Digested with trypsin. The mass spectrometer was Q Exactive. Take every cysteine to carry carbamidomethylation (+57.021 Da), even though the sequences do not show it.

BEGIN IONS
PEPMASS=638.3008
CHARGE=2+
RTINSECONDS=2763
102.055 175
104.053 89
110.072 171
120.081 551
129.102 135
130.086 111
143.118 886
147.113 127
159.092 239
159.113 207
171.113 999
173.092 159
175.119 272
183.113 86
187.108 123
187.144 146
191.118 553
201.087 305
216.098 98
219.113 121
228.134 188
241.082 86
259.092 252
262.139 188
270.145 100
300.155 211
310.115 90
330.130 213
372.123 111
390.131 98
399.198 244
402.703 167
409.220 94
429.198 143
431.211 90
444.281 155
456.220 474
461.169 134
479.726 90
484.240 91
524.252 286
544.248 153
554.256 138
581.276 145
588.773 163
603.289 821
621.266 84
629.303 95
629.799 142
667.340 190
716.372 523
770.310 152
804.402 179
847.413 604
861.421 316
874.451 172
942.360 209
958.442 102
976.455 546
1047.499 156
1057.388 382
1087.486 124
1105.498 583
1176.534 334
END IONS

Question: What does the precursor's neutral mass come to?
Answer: The neutral mass is 1274.587 Da, from (m/z − 1.00728) × 2.

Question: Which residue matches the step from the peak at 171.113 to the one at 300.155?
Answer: Gap: 129.042 | Match: glutamate (E) | Residue mass: 129.043

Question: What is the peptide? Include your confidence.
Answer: VAEEMIFGHDK
Certainty: fairly high
Other possibilities: -

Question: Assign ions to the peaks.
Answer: 147.113 -> y1; 262.139 -> y2; 399.198 -> y3; 456.220 -> y4; 603.289 -> y5; 716.372 -> y6; 847.413 -> y7; 976.455 -> y8; 1105.498 -> y9; 1176.534 -> y10; 588.773 -> y10²⁺; 171.113 -> b2; 300.155 -> b3; 429.198 -> b4; 129.102 -> y1-H2O; 130.086 -> y1-NH3; 958.442 -> y8-H2O; 479.726 -> y8-H2O²⁺; 1087.486 -> y9-H2O; 544.248 -> y9-H2O²⁺; 143.118 -> a2; 629.303 -> p-H2O²⁺; 173.092 -> internal AE-CO; 201.087 -> internal AE; 241.082 -> internal EE-H2O; 259.092 -> internal EE; 310.115 -> internal GHD; 330.130 -> internal AEE; 372.123 -> internal EEM-H2O; 390.131 -> internal EEM; 461.169 -> internal AEEM; 102.055 -> imm(E); 104.053 -> imm(M); 110.072 -> imm(H); 120.081 -> imm(F); 629.799 -> p-H2O²⁺ M+1

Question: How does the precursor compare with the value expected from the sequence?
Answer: Expected m/z 638.3055; deviation -7.4 ppm.

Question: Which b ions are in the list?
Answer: b2, b3 and b4.